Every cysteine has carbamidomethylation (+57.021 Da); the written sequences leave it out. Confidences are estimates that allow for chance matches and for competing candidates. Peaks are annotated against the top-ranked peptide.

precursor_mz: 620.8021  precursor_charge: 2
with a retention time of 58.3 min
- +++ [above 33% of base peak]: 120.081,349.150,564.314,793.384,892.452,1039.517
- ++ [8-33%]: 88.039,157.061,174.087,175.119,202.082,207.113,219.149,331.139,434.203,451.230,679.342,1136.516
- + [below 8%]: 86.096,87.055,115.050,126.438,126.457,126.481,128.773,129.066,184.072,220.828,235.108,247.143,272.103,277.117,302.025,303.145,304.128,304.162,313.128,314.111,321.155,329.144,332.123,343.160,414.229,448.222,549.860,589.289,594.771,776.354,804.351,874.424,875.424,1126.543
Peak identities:
y_1	175.119
y_7	892.452
y_8	1039.517
b_2	202.082
b_3	349.150
y_7-NH3	875.424
b_2-H2O	184.072
b_3-H2O	331.139
b_3-NH3	332.123
a_2	174.087
a_3	321.155
Imm-L/I	86.096
Imm-N	87.055
Imm-F	120.081
Interpretation: SNFIKCCVGR
Confidence: 85%
Runners-up: other - 15%
Elemental formula: C51H85N17O15S2; Calculated mass: 1239.5852 Da; Explained intensity: 51%; Bond coverage: 3 of 9; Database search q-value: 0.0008; Precursor neutral mass: 1239.590 Da; Order not fixed by the main ion series: S1-N2, I4-G9

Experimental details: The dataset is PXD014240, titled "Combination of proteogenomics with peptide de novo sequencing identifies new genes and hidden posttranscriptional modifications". The sample material stems from Sordaria macrospora. Recorded for this sample: strain: R19027 (wild type); genotype: wild type; genome: PRJNA391581; material: mycelium; time: 7 days; medium: BMM liquid medium; method: trypsin digestion, pH 8. Cleaved with trypsin.